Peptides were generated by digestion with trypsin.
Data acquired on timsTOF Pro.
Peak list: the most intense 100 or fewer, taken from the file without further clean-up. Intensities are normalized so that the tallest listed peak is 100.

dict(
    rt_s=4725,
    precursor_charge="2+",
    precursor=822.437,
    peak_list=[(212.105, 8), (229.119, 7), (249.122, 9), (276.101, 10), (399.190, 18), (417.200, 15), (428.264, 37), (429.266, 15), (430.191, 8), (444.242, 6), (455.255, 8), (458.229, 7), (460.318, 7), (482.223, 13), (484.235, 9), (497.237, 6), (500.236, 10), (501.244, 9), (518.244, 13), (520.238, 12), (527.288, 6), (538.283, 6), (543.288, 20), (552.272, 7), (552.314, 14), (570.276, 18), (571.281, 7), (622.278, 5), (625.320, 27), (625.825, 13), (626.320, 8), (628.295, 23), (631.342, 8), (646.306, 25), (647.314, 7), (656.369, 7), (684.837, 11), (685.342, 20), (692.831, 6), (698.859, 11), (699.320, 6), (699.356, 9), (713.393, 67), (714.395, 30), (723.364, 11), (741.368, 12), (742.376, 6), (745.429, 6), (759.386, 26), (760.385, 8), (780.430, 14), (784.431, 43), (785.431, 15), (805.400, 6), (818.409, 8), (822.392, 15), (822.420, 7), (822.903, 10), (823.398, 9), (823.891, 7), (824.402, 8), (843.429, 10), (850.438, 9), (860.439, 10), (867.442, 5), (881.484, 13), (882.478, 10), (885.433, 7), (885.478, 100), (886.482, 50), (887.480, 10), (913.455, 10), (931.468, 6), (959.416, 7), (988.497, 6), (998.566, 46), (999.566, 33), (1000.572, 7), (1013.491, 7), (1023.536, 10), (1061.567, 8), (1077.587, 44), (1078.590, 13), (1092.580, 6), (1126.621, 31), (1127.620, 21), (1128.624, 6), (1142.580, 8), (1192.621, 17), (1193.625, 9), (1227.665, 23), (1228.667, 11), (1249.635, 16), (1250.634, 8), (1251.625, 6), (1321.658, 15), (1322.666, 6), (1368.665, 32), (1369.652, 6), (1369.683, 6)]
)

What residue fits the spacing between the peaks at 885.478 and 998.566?
A residue mass of 113.084, that of leucine or isoleucine (L/I), matches the observed gap of 113.088.

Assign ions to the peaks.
[(428.264, "y(4)"), (543.288, "y(5)"), (656.369, "y(6)"), (713.393, "y(7)"), (784.431, "y(8)"), (885.478, "y(9)"), (998.566, "y(10)"), (1126.621, "y(11)"), (1227.665, "y(12)"), (417.200, "b(4)"), (518.244, "b(5)"), (646.306, "b(6)"), (759.386, "b(7)"), (860.439, "b(8)"), (931.468, "b(9)"), (988.497, "b(10)"), (399.190, "b(4)-H2O"), (500.236, "b(5)-H2O"), (628.295, "b(6)-H2O"), (741.368, "b(7)-H2O"), (913.455, "b(9)-H2O"), (229.119, "LD internal"), (444.242, "TLTQ internal"), (429.266, "y(4) 13C"), (647.314, "b(6) 13C"), (714.395, "y(7) 13C"), (742.376, "b(7)-H2O 13C"), (760.385, "b(7) 13C"), (785.431, "y(8) 13C"), (886.482, "y(9) 13C"), (887.480, "y(9) 13C2"), (999.566, "y(10) 13C"), (1000.572, "y(10) 13C2"), (1127.620, "y(11) 13C"), (1128.624, "y(11) 13C2"), (1228.667, "y(12) 13C")]

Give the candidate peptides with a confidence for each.
DSTLTQITAGLDPVGR, very high

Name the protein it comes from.
Guanine nucleotide-binding protein G(I)/G(S)/G(T) subunit beta-2 (GNB2, P62879), residues 27 to 42.

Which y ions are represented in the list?
y4, y5, y6, y7, y8, y9, y10, y11 and y12.